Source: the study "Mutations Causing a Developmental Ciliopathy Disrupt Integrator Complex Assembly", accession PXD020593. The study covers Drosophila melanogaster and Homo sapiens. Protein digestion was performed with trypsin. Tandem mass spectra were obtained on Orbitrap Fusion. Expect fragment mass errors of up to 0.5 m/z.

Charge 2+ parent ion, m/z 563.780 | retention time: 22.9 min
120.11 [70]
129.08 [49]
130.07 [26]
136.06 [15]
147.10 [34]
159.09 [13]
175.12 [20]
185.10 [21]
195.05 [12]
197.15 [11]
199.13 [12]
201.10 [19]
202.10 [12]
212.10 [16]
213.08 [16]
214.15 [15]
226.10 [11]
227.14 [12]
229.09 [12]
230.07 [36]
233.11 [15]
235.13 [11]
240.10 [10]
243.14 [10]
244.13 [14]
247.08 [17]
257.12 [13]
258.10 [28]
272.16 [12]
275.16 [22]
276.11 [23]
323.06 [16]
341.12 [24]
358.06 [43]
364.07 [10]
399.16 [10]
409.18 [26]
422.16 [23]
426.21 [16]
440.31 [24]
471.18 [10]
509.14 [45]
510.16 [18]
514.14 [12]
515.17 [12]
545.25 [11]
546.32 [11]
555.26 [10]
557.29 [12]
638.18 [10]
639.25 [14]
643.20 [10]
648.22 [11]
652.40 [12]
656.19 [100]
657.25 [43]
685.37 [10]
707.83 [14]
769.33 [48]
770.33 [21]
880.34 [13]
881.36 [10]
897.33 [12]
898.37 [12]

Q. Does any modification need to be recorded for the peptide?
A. None.

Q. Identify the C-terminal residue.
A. Lysine, symbol K.

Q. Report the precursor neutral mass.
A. 1125.545 Da, calculated as (m/z − 1.00728) × 2.

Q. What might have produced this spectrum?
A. DNQIFSFQK 99%

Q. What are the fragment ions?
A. {"imm(F)": 120.11, "y1-H2O": 129.08, "y1": 147.10, "b2-H2O": 212.10, "b2-NH3": 213.08, "b2": 230.07, "y2-H2O": 257.12, "y2-NH3": 258.10, "y2": 275.16, "b3-NH3": 341.12, "b3": 358.06, "y3": 422.16, "b4": 471.18, "y4": 509.14, "y4 13C": 510.16, "y5-NH3": 639.25, "y5": 656.19, "y5 13C": 657.25, "y6": 769.33, "y6 13C": 770.33, "y7": 897.33}

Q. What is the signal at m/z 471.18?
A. At m/z 471.18: b4, corresponding to the first 4 residues (DNQI), charge 1+.

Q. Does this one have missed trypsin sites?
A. Count: 0.

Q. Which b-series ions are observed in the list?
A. b2, b3 and b4.